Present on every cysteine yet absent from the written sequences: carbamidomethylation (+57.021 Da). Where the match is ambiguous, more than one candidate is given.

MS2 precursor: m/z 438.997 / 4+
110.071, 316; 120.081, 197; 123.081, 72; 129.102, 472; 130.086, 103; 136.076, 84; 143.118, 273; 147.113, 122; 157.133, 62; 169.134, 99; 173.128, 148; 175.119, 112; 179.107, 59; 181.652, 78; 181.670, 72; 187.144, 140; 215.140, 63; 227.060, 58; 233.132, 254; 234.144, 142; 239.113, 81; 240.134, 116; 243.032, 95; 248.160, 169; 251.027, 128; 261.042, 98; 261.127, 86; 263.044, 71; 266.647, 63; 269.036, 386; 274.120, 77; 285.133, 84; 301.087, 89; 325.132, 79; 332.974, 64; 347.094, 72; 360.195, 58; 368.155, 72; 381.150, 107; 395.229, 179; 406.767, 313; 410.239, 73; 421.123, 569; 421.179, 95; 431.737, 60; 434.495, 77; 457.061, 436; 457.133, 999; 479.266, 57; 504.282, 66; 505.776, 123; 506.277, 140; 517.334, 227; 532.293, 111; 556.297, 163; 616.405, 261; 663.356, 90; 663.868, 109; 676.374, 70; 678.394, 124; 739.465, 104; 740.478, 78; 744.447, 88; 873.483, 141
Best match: EKGLTLTHELVHFTK
Estimated confidence: confident, 99%
Modified residues: none; Chemical formula: C80H129N21O23; Monoisotopic mass: 1751.9570 Da; Matched intensity: 30%; Bonds covered: 9 of 14; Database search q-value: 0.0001; Protein's organism: Mycobacterium tuberculosis; Measured neutral mass: 1751.959 Da; Order taken from the database: E1-L4, T5-L6, L10-V11
What each peak is: 147.113 = y1; 248.160 = y2; 395.229 = y3; 532.293 = y4; 266.647 = y4²⁺; 744.447 = y6; 873.483 = y7; 505.776 = y8²⁺; 556.297 = y9²⁺; 663.356 = y11²⁺; 129.102 = y1-H2O; 130.086 = y1-NH3; 240.134 = b2-H2O; 410.239 = b4-H2O; 431.737 = b8-H2O²⁺; 434.495 = precursor-H2O⁴⁺; 368.155 = int(THE); 110.071 = imm. H; 120.081 = imm. F; 506.277 = y8²⁺ iso1

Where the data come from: The sample is from Mycobacterium tuberculosis H37Rv. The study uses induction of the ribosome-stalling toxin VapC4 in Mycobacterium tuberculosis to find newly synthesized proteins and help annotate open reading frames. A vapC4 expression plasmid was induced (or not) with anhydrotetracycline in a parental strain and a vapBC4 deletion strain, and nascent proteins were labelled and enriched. Protein cleavage by trypsin. Instrument used: Orbitrap Eclipse.